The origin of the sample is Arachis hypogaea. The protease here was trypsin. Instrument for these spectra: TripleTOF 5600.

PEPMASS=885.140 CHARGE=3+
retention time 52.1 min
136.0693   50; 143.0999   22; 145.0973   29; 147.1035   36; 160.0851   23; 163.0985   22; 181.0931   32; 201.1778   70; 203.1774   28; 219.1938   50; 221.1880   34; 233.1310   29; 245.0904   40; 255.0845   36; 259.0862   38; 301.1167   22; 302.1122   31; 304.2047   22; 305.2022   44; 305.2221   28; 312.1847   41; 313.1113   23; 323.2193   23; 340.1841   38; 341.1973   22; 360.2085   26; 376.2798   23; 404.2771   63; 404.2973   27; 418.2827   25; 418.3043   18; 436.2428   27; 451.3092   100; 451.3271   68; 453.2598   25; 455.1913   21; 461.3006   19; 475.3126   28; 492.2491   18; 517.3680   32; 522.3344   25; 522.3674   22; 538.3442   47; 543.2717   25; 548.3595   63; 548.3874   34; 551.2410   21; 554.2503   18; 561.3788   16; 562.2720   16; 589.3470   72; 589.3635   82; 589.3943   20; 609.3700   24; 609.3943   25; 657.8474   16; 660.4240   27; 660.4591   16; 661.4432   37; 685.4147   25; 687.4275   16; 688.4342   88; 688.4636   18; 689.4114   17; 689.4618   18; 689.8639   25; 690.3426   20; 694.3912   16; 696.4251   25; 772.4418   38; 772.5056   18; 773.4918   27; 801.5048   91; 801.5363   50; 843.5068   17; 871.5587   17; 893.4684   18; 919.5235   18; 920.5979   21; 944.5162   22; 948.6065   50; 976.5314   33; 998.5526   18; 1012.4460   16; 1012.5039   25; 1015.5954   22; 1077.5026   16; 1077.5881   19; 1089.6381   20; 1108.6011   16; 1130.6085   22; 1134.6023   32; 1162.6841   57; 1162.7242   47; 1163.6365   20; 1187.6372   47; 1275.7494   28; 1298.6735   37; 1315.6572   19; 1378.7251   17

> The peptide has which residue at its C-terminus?
Lysine, K.

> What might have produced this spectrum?
(itraq8)-VANVIFVDLPM(ox)GTGFSYAK(itraq8)
Probability: 99%

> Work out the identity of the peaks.
376.28 a1 | 404.28 b1 | 451.33 y1 | 455.19 int(GFSY) | 475.31 b2 | 589.36 b3 | 657.85 y10-CH4SO++ | 685.41 y3 | 688.43 b4 | 689.86 y10++ | 772.44 y4 | 801.50 b5 | 919.52 y5 | 976.53 y6 | 1077.59 y7 | 1134.60 y8 | 1162.68 b8 | 1275.75 b9 | 1378.73 y10

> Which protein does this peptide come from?
Serine carboxypeptidase-like (Ahy_A02g007117, A0A445EBW9), residues 132 to 150 (other genes whose proteins hold it: 1).

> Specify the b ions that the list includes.
b1, b2, b3, b4, b5, b8 and b9.

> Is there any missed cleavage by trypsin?
No missed sites.